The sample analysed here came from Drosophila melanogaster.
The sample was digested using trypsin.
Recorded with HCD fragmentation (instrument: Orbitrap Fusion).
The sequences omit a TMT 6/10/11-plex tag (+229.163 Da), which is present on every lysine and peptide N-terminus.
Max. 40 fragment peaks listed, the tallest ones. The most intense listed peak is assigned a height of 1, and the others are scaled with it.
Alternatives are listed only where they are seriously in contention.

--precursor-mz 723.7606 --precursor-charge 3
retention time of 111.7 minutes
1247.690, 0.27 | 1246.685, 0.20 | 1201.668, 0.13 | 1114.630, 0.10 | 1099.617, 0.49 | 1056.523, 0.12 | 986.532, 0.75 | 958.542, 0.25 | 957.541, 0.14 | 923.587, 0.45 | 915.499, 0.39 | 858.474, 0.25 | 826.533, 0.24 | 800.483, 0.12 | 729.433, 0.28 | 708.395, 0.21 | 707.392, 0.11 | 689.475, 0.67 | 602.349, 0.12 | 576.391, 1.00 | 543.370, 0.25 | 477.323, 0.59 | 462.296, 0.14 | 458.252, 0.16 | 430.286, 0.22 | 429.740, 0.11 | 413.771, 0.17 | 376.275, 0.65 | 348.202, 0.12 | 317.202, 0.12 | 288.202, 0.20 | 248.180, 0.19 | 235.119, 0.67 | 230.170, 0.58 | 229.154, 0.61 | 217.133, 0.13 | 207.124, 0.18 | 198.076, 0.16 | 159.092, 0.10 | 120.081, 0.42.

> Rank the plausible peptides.
  SILGEEGALFPHIVTK (very strong, 99%)

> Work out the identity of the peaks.
* 576.391 = y(3)
* 986.532 = b(8)
* 689.475 = y(4)
* 235.119 = PH internal
* 376.275 = y(1)
* 477.323 = y(2)
* 230.170 = whole tag
* 1099.617 = b(9)
* 923.587 = y(6)
* 120.081 = imm F
* 915.499 = b(7)
* 729.433 = b(5)
* 1247.690 = b(10) 13C
* 858.474 = b(6)
* 958.542 = a(8)
* 543.370 = b(3)
* 826.533 = y(5)
* 430.286 = b(2)
* 1246.685 = b(10)
* 207.124 = PH-CO internal
* 413.771 = y(5)²⁺
* 462.296 = y(6)²⁺
* 348.202 = PHI internal
* 317.202 = b(1)